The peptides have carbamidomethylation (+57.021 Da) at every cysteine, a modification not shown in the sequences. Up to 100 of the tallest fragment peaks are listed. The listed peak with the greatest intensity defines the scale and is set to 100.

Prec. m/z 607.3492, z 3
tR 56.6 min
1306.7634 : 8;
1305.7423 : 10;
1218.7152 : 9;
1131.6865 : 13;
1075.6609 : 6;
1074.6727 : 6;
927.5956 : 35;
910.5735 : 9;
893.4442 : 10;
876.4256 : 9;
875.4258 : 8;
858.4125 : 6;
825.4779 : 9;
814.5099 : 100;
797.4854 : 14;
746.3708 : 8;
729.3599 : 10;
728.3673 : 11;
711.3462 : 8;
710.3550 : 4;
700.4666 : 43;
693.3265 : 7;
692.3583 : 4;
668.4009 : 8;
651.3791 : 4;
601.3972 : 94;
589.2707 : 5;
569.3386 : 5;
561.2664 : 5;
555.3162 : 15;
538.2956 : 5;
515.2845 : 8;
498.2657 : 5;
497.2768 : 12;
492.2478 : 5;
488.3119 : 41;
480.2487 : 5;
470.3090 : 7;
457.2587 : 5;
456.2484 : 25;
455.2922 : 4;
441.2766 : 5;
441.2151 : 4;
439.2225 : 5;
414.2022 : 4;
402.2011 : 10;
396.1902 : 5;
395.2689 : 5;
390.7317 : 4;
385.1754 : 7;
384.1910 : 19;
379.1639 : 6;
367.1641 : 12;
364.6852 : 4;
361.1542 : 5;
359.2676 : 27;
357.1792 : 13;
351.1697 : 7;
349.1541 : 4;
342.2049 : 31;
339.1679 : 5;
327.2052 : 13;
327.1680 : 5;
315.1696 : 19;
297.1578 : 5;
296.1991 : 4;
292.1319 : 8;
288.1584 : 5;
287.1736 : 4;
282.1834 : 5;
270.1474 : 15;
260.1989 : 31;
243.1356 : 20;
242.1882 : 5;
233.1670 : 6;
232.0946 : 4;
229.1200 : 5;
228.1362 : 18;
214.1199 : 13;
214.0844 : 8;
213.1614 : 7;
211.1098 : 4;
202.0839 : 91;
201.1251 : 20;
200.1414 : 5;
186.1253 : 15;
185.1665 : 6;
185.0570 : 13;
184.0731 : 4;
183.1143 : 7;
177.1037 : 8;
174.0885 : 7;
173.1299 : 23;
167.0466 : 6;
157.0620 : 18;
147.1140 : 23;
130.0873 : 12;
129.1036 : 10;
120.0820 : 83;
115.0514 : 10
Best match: SNLSLSSGFLNVLEVLK
Match probability: 0.99
Next best: none
Mods: none | Formula: C82H138N20O26 | Mass error: +9.1 ppm | Bonds covered: 15 of 16 | Protein: Guanine deaminase (GDA, Q9Y2T3) | Order taken from the database: S1-N2
Peak assignments: 147.1140: y1+ +K, 260.1989: y2+ +L, 359.2676: y3+ +V, 488.3119: y4+ +E, 601.3972: y5+ +L, 700.4666: y6+ +V, 814.5099: y7+ +N, 927.5956: y8+ +L, 1074.6727: y9+ +F, 1131.6865: y10+ +G, 1218.7152: y11+ +S, 1305.7423: y12+ +S, 202.0839: b2+ +SN, 315.1696: b3+ +L, 402.2011: b4+ +S, 515.2845: b5+ +L, 746.3708: b8+ +SSG, 893.4442: b9+ +F, 129.1036: y1-H2O+, 130.0873: y1-NH3+, 242.1882: y2-H2O+, 797.4854: y7-NH3+, 910.5735: y8-NH3+, 455.2922: y8-H2O++, 184.0731: b2-H2O+, 185.0570: b2-NH3+, 297.1578: b3-H2O+, 384.1910: b4-H2O+, 385.1754: b4-NH3+, 497.2768: b5-H2O+, 728.3673: b8-H2O+, 875.4258: b9-H2O+, 174.0885: a2+, 287.1736: a3+, 173.1299: int LS-CO, 183.1143: int LS-H2O, 185.1665: int VL-CO, 186.1253: int NV-CO, 200.1414: int NL-CO, 201.1251: int LS, 211.1098: int EV-H2O, 213.1614: int VL, 214.0844: int SSG-H2O, 214.1199: int NV, 228.1362: int NL, 229.1200: int EV, 232.0946: int SSG, 243.1356: int LE, 270.1474: int SLS-H2O, 288.1584: int SLS, 292.1319: int SGF, 327.2052: int LNV, 342.2049: int VLE, 379.1639: int SSGF, 441.2766: int VLEV, 456.2484: int NVLE, 120.0820: imm F

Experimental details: The sample is from Homo sapiens. Ions fragmented via HCD.